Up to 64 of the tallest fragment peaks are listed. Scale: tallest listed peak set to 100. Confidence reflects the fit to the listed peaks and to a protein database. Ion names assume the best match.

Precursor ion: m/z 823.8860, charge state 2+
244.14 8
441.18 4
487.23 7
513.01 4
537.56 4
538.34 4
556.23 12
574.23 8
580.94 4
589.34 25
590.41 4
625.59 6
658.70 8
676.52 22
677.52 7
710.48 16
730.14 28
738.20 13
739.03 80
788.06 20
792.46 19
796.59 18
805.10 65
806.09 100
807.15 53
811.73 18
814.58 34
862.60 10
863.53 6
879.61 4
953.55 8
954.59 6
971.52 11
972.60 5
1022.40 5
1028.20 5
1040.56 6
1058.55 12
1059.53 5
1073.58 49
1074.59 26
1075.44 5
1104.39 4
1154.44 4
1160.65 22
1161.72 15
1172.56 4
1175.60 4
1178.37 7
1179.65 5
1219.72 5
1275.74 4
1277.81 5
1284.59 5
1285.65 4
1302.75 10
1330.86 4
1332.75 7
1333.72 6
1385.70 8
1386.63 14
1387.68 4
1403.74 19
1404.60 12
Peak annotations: 244.14 is y2; 487.23 is b6; 537.56 is y10 2+; 556.23 is b7-H2O; 574.23 is b7; 580.94 is y11 2+; 589.34 is y5; 590.41 is y5 13C; 676.52 is y6; 677.52 is y6 13C; 710.48 is y14 2+; 730.14 is y15-H2O 2+; 739.03 is y15 2+; 814.58 is p-H2O 2+; 862.60 is y8; 863.53 is y8 13C; 953.55 is b11-H2O; 971.52 is b11; 972.60 is b11 13C; 1040.56 is b12-H2O; 1058.55 is b12; 1059.53 is b12 13C; 1073.58 is y10; 1074.59 is y10 13C; 1160.65 is y11; 1161.72 is y11 13C; 1275.74 is y12; 1284.59 is b14-H2O; 1302.75 is b14; 1332.75 is y13; 1333.72 is y13 13C; 1385.70 is b15-H2O; 1386.63 is b15-NH3; 1387.68 is b15-NH3 13C; 1403.74 is b15; 1404.60 is b15 13C
Likeliest peptide: AVGSGDSPNGESPFTPK
How sure: confident
Mods: none
Bond coverage: 11 of 16
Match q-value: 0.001
Termini: one end was not made by the enzyme
Order taken from the database: A1-V2, P8-N9, G10-E11, P13-F14, P16-K17

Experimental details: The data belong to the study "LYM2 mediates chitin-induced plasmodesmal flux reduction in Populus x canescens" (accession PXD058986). The sample analysed here came from Populus tremula x Populus alba. The sample: strain: INRA 717-1B4; material: leaf; extract: chitin bead affinity pull-down, SDS-PAGE gel slice in-gel tryptic digest. The proteins underwent trypsin digestion. Acquisition instrument: LTQ Orbitrap Velos. MS2 resolution: low (0.5 m/z tolerance).